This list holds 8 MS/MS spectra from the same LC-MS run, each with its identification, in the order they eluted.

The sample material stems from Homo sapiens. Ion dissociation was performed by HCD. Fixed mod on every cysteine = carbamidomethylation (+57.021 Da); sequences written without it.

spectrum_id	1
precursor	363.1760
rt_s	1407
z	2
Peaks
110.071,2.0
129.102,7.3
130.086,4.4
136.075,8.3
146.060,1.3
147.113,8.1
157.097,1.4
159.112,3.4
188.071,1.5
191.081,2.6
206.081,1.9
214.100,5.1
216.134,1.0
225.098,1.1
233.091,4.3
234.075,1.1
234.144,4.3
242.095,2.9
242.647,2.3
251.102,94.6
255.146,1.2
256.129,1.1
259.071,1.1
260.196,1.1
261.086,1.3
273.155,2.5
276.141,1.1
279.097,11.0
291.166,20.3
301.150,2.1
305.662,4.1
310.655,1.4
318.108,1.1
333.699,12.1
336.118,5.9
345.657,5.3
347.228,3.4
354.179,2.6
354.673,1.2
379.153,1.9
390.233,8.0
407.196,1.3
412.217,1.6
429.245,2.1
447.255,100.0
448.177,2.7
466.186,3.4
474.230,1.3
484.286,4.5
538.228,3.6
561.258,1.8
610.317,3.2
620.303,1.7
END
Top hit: DYGVGSK
Certainty: 99%
Calculated monoisotopic mass: 724.3392 Da | Backbone bonds with an ion: 6 of 6 | Protein: C-Jun-amino-terminal kinase-interacting protein 3 (MAPK8IP3, Q9UPT6) | Order taken from the database: none
Peaks accounted for: y1 +K = 147.11; y2 +S = 234.14; y3 +G = 291.17; y4 +V = 390.23; y5 +G = 447.26; y6 +Y = 610.32; y6^2 = 305.66; b2 +DY = 279.10; b3 +G = 336.12; y1-H2O = 129.10; y1-NH3 = 130.09; y2-H2O = 216.13; y3-H2O = 273.16; y5-H2O = 429.25; b2-H2O = 261.09; b3-H2O = 318.11; a2 = 251.10; internal GV = 157.10; internal GVGS = 301.15; Y immonium = 136.08

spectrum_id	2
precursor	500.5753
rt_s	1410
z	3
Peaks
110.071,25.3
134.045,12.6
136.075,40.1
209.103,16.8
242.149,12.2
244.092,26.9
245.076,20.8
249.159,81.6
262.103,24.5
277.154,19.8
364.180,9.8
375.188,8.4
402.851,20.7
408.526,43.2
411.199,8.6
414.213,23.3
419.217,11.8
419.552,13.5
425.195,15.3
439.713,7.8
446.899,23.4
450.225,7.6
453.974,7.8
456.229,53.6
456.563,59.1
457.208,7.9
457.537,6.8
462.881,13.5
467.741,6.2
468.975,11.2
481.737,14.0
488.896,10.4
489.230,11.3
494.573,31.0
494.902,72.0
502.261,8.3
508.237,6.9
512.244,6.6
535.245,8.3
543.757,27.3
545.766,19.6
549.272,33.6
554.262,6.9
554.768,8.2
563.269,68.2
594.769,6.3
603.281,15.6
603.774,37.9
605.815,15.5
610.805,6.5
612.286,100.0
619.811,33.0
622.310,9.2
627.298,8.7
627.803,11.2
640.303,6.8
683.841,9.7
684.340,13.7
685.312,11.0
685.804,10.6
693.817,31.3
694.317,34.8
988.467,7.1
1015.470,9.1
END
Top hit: LYHAHTHQHLQD
Certainty: 99%
Calculated monoisotopic mass: 1498.7066 Da | Backbone bonds with an ion: 10 of 11 | Protein: C-Jun-amino-terminal kinase-interacting protein 3 (MAPK8IP3, Q9UPT6) | Order taken from the database: T6-H7
Peaks accounted for: y1 +D = 134.05; y2 +Q = 262.10; y3 +L = 375.19; y4 +H = 512.24; y5 +Q = 640.30; y7^2 +TH = 439.71; y8 +H = 1015.47; y8^2 = 508.24; y9^2 +A = 543.76; y10^2 +H = 612.29; y10^3 = 408.53; y11^2 +Y = 693.82; y11^3 = 462.88; b2 +LY = 277.15; b3 +H = 414.21; b5 +AH = 622.31; b8 +THQ = 988.47; b9^2 +H = 563.27; b10^2 +L = 619.81; b11^2 +Q = 683.84; y2-H2O = 244.09; y2-NH3 = 245.08; y9-NH3^2 = 535.25; y10-H2O^2 = 603.28; y10-NH3^2 = 603.77; b9-H2O^2 = 554.26; b10-H2O^2 = 610.81; a2 = 249.16; prec-H2O^3 = 494.57; prec-NH3^3 = 494.90; internal HA = 209.10; internal LQ = 242.15; H immonium = 110.07; Y immonium = 136.08; b9-H2O^2 M+1 = 554.77; b11^2 M+1 = 684.34; y11^2 M+1 = 694.32

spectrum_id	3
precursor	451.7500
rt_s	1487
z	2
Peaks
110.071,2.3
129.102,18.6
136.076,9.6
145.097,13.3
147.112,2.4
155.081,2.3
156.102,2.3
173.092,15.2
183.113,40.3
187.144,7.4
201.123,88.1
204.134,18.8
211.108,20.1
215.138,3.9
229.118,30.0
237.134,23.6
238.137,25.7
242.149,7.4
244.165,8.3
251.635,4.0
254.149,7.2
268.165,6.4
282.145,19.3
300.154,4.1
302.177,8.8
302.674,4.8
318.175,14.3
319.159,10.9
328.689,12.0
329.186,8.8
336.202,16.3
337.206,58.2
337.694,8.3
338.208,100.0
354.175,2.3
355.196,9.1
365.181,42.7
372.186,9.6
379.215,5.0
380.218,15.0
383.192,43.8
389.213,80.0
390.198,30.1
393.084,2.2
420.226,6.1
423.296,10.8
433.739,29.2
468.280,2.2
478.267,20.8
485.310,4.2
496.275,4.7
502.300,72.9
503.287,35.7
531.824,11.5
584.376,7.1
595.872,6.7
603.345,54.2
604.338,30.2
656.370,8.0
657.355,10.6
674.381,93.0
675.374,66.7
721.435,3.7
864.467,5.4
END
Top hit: EVATIANGK
Certainty: 99%
Calculated monoisotopic mass: 901.4869 Da | Backbone bonds with an ion: 7 of 8 | Protein: C-Jun-amino-terminal kinase-interacting protein 3 (MAPK8IP3, Q9UPT6) | Order taken from the database: E1-V2
Peaks accounted for: y1 +K = 147.11; y2 +G = 204.13; y3 +N = 318.18; y4 +A = 389.21; y5 +I = 502.30; y6 +T = 603.35; y6^2 = 302.18; y7 +A = 674.38; y7^2 = 337.69; b2 +EV = 229.12; b3 +A = 300.15; y1-H2O = 129.10; y4-NH3 = 372.19; y7-H2O = 656.37; y7-NH3 = 657.36; y7-H2O^2 = 328.69; b2-H2O = 211.11; b3-H2O = 282.15; b4-H2O = 383.19; b5-H2O = 496.28; a2 = 201.12; internal AT-CO = 145.10; internal AT-H2O = 155.08; internal AT = 173.09; internal TI-CO = 187.14; internal TI = 215.14

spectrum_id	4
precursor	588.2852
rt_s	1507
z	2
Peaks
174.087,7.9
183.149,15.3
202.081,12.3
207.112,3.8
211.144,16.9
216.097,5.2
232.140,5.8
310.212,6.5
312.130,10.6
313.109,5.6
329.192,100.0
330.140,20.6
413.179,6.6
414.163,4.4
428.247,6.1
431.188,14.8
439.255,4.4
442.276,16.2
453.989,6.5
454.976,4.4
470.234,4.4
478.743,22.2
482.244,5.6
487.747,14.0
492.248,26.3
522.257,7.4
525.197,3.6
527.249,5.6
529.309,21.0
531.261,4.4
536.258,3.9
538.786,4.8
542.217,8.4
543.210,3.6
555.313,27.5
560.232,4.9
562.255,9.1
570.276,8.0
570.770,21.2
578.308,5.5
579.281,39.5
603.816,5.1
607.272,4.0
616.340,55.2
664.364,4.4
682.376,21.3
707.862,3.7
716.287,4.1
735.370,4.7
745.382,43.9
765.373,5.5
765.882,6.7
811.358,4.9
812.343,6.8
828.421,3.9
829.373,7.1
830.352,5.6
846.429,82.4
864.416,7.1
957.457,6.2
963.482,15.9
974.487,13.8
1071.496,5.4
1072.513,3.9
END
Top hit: NSQTESSLPGR
Certainty: 99%
Calculated monoisotopic mass: 1174.5578 Da | Backbone bonds with an ion: 9 of 10 | Protein: C-Jun-amino-terminal kinase-interacting protein 3 (MAPK8IP3, Q9UPT6) | Order taken from the database: G10-R11
Peaks accounted for: y2 +GR = 232.14; y3 +P = 329.19; y4 +L = 442.28; y5 +S = 529.31; y6 +S = 616.34; y7 +E = 745.38; y8 +T = 846.43; y9 +Q = 974.49; y9^2 = 487.75; y10^2 +S = 531.26; b2 +NS = 202.08; b3 +Q = 330.14; b4 +T = 431.19; b5 +E = 560.23; y8-H2O = 828.42; y9-NH3 = 957.46; y9-H2O^2 = 478.74; y10-H2O^2 = 522.26; b3-H2O = 312.13; b4-H2O = 413.18; b4-NH3 = 414.16; b5-H2O = 542.22; b7-H2O = 716.29; b8-H2O = 829.37; b8-NH3 = 830.35; a2 = 174.09; prec-H2O^2 = 579.28; internal SQ = 216.10
Probably mixed in: PLVEKDPTM[+15.9949]K, charge 2, m/z 587.31; its peaks: b2 = 211.14; b3 = 310.21; b4 = 439.26; y4 = 492.25; y5 = 607.27; b6 = 682.38; y6 = 735.37; y7 = 864.42; y8 = 963.48

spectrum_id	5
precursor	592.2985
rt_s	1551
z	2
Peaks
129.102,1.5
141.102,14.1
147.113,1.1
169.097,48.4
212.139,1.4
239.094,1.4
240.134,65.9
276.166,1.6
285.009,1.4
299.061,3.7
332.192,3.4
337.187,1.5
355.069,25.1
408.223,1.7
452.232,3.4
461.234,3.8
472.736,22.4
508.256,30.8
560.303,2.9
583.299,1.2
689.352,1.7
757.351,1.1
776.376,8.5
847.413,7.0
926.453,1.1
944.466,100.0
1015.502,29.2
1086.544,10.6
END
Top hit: PAAPASEVEGQK
Certainty: 99%
Calculated monoisotopic mass: 1182.5881 Da | Backbone bonds with an ion: 9 of 11 | Protein: C-Jun-amino-terminal kinase-interacting protein 3 (MAPK8IP3, Q9UPT6) | Order taken from the database: S6-E7, G10-Q11
Peaks accounted for: y1 +K = 147.11; y3 +GQ = 332.19; y4 +E = 461.23; y5 +V = 560.30; y7 +SE = 776.38; y8 +A = 847.41; y9 +P = 944.47; y9^2 = 472.74; y10 +A = 1015.50; y10^2 = 508.26; y11 +A = 1086.54; b2 +PA = 169.10; b3 +A = 240.13; b4 +P = 337.19; b5 +A = 408.22; y1-H2O = 129.10; y9-H2O = 926.45; a2 = 141.10; a3 = 212.14; prec-H2O^2 = 583.30

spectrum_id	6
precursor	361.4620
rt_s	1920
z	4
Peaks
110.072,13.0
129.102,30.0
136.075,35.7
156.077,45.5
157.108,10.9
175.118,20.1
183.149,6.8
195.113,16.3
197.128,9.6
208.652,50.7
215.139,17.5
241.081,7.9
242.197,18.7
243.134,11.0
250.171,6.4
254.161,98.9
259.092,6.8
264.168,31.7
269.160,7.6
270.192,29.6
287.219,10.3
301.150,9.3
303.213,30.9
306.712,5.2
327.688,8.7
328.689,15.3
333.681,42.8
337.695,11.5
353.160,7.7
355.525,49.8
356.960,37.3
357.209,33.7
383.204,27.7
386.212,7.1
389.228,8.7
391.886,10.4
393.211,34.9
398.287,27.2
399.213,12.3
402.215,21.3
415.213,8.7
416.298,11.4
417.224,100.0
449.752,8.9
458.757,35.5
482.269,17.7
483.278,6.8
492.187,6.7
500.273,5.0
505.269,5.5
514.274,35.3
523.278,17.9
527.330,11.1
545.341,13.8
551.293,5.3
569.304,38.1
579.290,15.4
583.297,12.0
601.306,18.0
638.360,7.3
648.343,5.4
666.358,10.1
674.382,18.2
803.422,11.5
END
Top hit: RIKELEEELKR
Certainty: 99%
Calculated monoisotopic mass: 1441.8253 Da | Backbone bonds with an ion: 9 of 10 | Protein: C-Jun-amino-terminal kinase-interacting protein 3 (MAPK8IP3, Q9UPT6) | Order taken from the database: R1-I2
Peaks accounted for: y1 +R = 175.12; y2 +K = 303.21; y3 +L = 416.30; y3^2 = 208.65; y4 +E = 545.34; y5 +E = 674.38; y5^2 = 337.70; y6 +E = 803.42; y6^2 = 402.22; y7^2 +L = 458.76; y8^2 +E = 523.28; y9^3 +K = 391.89; b2 +RI = 270.19; b3 +K = 398.29; b4 +E = 527.33; b4^2 = 264.17; b7^2 +LEE = 449.75; b8^2 +E = 514.27; y1-H2O = 157.11; y5-H2O^2 = 328.69; y6-H2O^2 = 393.21; b8-H2O^2 = 505.27; a2 = 242.20; prec-H2O^4 = 356.96; prec-NH3^4 = 357.21; internal EL-CO = 215.14; internal EE-H2O = 241.08; internal EL = 243.13; internal EE = 259.09; internal KELE = 500.27

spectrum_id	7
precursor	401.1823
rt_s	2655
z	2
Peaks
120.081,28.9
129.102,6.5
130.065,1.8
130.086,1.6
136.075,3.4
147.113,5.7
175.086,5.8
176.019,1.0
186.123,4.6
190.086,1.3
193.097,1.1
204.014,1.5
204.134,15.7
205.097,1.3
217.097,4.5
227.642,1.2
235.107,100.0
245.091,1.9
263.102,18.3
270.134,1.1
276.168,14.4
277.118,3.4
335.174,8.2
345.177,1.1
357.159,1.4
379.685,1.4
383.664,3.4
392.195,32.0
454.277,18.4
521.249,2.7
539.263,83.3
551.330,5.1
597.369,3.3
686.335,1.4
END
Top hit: DFFGMGK
Certainty: 99%
Calculated monoisotopic mass: 800.3527 Da | Backbone bonds with an ion: 6 of 6 | Protein: C-Jun-amino-terminal kinase-interacting protein 3 (MAPK8IP3, Q9UPT6) | Order taken from the database: none
Peaks accounted for: y1 +K = 147.11; y2 +G = 204.13; y3 +M = 335.17; y4 +G = 392.20; y5 +F = 539.26; y5^2 = 270.13; y6 +F = 686.34; b2 +DF = 263.10; y1-H2O = 129.10; y1-NH3 = 130.09; y2-H2O = 186.12; b2-H2O = 245.09; a2 = 235.11; internal FG = 205.10; F immonium = 120.08

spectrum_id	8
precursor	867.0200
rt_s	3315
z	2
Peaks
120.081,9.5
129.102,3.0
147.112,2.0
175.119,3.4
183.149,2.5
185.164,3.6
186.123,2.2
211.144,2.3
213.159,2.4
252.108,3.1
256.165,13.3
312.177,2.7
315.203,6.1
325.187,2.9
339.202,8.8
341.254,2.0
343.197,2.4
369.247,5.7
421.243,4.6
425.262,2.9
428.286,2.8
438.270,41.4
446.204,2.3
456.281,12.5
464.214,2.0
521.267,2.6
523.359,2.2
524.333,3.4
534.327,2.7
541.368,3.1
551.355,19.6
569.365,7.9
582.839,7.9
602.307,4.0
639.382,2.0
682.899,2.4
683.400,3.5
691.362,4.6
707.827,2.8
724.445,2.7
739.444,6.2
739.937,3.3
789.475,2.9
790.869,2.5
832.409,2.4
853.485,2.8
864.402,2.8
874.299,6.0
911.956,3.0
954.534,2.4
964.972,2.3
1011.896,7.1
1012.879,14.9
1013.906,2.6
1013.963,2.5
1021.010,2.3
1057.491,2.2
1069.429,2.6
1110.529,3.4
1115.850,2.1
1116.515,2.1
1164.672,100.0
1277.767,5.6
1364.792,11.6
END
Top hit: GVVISIPLTETVVLHR
Certainty: 99%
Calculated monoisotopic mass: 1732.0247 Da | Backbone bonds with an ion: 11 of 15 | Protein: C-Jun-amino-terminal kinase-interacting protein 3 (MAPK8IP3, Q9UPT6) | Order taken from the database: G1-V3, P7-L8, T11-V12
Peaks accounted for: y1 +R = 175.12; y2 +H = 312.18; y3 +L = 425.26; y4 +V = 524.33; y6 +TV = 724.45; y7 +E = 853.49; y8 +T = 954.53; y10 +PL = 1164.67; y10^2 = 582.84; y11 +I = 1277.77; y11^2 = 639.38; y12 +S = 1364.79; y12^2 = 682.90; y13^2 +I = 739.44; b3 +GVV = 256.17; b4 +I = 369.25; b5 +S = 456.28; b6 +I = 569.37; b5-H2O = 438.27; b6-H2O = 551.36; a2 = 129.10; a4 = 341.25; a5 = 428.29; a6 = 541.37; internal IP-CO = 183.15; internal VI-CO = 185.16; internal IP = 211.14; internal VI = 213.16; y12^2 M+1 = 683.40